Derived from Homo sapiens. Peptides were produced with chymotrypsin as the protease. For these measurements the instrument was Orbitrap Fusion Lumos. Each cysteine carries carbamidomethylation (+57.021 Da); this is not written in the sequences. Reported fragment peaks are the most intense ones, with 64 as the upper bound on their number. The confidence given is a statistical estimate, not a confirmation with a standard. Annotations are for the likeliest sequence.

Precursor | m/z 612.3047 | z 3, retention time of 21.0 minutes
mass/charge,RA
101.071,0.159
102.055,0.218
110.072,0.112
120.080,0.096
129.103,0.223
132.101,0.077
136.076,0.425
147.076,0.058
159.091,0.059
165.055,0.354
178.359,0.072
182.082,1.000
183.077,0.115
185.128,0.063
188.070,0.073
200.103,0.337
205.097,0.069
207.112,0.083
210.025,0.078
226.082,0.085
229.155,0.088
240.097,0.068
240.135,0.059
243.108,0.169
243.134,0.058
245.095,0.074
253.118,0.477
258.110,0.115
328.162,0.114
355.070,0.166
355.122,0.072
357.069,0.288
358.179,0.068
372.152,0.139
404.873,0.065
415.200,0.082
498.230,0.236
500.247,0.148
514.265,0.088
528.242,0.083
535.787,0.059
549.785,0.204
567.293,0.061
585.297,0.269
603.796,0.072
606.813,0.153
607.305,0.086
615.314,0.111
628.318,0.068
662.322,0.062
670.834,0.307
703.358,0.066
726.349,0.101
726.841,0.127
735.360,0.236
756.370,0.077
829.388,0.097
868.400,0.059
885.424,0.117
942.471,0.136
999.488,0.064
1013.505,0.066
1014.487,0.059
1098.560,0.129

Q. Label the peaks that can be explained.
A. 101.071 (immonium Q), 102.055 (immonium E), 136.076 (immonium Y), 182.082 (y1), 183.077 (b2-NH3), 185.128 (LA internal), 200.103 (b2), 240.097 (QE-H2O internal), 243.108 (NQ internal), 243.134 (EL internal), 245.095 (PM(ox) internal), 253.118 (y2), 258.110 (QE internal), 328.162 (b3), 358.179 (PM(ox)I internal), 372.152 (NQE internal), 415.200 (b7++), 500.247 (b9++), 514.265 (QQKE internal), 549.785 (b10++), 567.293 (b5-H2O), 585.297 (b5), 606.813 (b11++), 662.322 (b12-NH3++), 670.834 (b12++), 726.349 (b13-H2O++), 726.841 (b13-NH3++), 735.360 (b13++), 829.388 (b7), 942.471 (b8), 999.488 (b9), 1098.560 (b10)

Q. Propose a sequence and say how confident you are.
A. AQQKEPM(ox)IGVNQELAY 0.99

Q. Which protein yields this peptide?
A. Alpha-S1-casein (CSN1S1, P02662, Bos taurus), residues 144 to 159.

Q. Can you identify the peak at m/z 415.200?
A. That's b7++ at m/z 415.200, in other words the first 7 residues (AQQKEPM), charge 2+.

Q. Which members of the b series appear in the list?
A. b2, b3, b5, b7, b8, b9, b10, b11, b12 and b13.

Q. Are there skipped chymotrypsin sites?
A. 1 left uncut: after L14.